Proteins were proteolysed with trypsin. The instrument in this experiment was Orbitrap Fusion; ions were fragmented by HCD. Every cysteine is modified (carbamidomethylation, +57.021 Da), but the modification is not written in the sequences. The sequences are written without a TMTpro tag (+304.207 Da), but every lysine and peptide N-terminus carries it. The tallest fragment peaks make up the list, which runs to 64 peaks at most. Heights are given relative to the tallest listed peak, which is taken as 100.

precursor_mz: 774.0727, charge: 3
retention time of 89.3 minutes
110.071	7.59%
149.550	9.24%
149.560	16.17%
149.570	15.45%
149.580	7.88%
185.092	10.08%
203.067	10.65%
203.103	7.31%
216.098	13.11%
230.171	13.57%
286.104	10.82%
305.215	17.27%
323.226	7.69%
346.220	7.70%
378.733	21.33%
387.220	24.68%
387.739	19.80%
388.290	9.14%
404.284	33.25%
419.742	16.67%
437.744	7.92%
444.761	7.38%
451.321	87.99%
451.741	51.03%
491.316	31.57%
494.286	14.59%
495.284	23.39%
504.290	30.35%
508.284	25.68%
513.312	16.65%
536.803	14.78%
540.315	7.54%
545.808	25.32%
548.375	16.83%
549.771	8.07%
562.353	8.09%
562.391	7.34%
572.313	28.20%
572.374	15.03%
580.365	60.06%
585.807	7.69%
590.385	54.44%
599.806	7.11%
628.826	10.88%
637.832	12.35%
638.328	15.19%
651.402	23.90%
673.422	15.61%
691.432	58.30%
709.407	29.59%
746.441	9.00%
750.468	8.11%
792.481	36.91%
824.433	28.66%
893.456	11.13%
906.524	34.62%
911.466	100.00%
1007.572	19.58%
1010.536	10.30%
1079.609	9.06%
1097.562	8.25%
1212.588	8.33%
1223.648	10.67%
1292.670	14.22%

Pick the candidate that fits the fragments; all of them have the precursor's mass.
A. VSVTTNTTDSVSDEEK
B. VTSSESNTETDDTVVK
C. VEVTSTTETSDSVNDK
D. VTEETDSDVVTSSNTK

The answer is A, VSVTTNTTDSVSDEEK. For the b and y ions, the match counts are 16 for A, 2 for B, 2 for C and 2 for D.

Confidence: 99%
Fragment annotation: 451.321 y1 +K, 580.365 y2 +E, 709.407 y3 +E, 824.433 y4 +D, 911.466 y5 +S, 1010.536 y6 +V, 1097.562 y7 +S, 1212.588 y8 +D, 404.284 b1 +V, 491.316 b2 +S, 590.385 b3 +V, 691.432 b4 +T, 792.481 b5 +T, 906.524 b6 +N, 1007.572 b7 +T, 1223.648 b9 +TD, 562.353 y2-H2O, 893.456 y5-H2O, 572.374 b3-H2O, 673.422 b4-H2O, 1292.670 b10-H2O, 562.391 a3, 185.092 internal-TT-H2O, 203.067 internal-DS, 203.103 internal-TT, 216.098 internal-TN, 305.215 tag ion